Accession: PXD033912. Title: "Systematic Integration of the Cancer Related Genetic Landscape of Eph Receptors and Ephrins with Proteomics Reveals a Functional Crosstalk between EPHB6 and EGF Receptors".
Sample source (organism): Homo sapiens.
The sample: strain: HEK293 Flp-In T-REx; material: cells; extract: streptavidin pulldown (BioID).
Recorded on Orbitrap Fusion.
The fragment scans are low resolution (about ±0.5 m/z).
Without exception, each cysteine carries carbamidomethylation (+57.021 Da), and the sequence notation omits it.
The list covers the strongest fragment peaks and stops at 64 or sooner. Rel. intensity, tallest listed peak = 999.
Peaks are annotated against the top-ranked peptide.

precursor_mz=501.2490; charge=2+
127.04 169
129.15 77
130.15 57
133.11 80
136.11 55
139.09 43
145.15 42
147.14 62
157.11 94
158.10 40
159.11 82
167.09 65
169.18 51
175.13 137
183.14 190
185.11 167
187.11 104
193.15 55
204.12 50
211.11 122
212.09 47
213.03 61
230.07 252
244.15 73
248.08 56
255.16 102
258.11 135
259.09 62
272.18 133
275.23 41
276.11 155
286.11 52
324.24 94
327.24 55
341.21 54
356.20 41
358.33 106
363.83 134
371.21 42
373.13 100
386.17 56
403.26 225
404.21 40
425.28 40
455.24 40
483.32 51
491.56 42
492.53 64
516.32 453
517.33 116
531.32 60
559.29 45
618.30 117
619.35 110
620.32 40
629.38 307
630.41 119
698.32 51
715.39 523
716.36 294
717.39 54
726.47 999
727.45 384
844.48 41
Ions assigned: 133.11 is a1, 157.11 is y1-18, 175.13 is y1, 248.08 is a2, 255.16 is y2-17, 258.11 is b2-18, 272.18 is y2, 276.11 is b2, 363.83 is y6^2, 373.13 is b3, 386.17 is y3-17, 403.26 is y3, 404.21 is y3 13C, 516.32 is y4, 517.33 is y4 13C, 629.38 is y5, 630.41 is y5 13C, 726.47 is y6, 727.45 is y6 13C
Top candidate: CDPLIMPR
Reliability: 99%
Error: +0.0 ppm; Intensity explained: 49%; Residues the ladder does not order: C1-D2